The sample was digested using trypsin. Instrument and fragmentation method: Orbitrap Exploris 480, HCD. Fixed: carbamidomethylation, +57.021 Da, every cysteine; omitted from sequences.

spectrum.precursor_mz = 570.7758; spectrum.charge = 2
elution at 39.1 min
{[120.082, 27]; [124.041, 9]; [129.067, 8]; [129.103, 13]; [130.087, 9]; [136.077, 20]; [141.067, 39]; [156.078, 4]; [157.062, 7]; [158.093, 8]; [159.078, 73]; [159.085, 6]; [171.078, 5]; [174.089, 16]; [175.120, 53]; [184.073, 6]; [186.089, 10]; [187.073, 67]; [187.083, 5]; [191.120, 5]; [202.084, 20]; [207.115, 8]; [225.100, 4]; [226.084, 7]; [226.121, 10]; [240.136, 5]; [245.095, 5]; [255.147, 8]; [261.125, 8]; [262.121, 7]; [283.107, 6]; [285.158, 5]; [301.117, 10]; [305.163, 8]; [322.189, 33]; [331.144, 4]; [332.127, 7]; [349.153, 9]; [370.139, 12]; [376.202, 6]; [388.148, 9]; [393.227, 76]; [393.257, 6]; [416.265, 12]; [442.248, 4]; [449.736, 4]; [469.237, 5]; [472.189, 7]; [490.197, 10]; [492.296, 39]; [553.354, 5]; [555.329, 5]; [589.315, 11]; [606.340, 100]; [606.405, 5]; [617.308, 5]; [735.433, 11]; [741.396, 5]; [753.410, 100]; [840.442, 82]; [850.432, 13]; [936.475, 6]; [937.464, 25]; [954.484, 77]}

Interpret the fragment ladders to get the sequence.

With a charge of 2+, the precursor at m/z 570.7758 amounts to 1139.537 Da as a neutral molecule.

y series, reading in from the C-terminus, initial value water plus a proton (19.018):
y1 175.120: +156.102 = R
y2 322.189: +147.069 = F
y3 393.227: +71.038 = A
y4 492.296: +99.069 = V
y5 606.340: +114.044 = N
y6 753.410: +147.070 = F
y7 840.442: +87.032 = S
y8 954.484: +114.042 = N
What remains between the final y ion and the whole peptide (MH+)? 186.06 = a gap consistent with W, or A + D, or E + G

b series, reading in from the N-terminus, initial value a proton (1.007):
b(n) 187.073: +186.066 = a gap consistent with W, or A + D, or E + G
b(n) 301.117: +114.044 = N
b(n) 388.148: +87.031 = S

Result: <186.066>NSFNVAFR, incomplete where a mass is shown.

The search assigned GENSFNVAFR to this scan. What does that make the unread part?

Gap 186.066 -> GE (186.064)
Total: 1139.536 Da calculated, 1139.537 Da from the precursor.

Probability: 0.99
Interpreted peaks: 175.120 [y(1)]; 322.189 [y(2)]; 393.227 [y(3)]; 492.296 [y(4)]; 606.340 [y(5)]; 753.410 [y(6)]; 840.442 [y(7)]; 954.484 [y(8)]; 187.073 [b(2)]; 301.117 [b(3)]; 388.148 [b(4)]; 158.093 [y(1)-NH3]; 305.163 [y(2)-NH3]; 376.202 [y(3)-NH3]; 589.315 [y(5)-NH3]; 936.475 [y(8)-H2O]; 937.464 [y(8)-NH3]; 469.237 [y(8)-NH3++]; 283.107 [b(3)-H2O]; 370.139 [b(4)-H2O]; 159.078 [a(2)]; 174.089 [int. NS-CO]; 184.073 [int. NS-H2O]; 202.084 [int. NS]; 262.121 [int. FN]; 285.158 [int. NVA]; 331.144 [int. NSF-H2O]; 349.153 [int. NSF]; 120.082 [immonium F]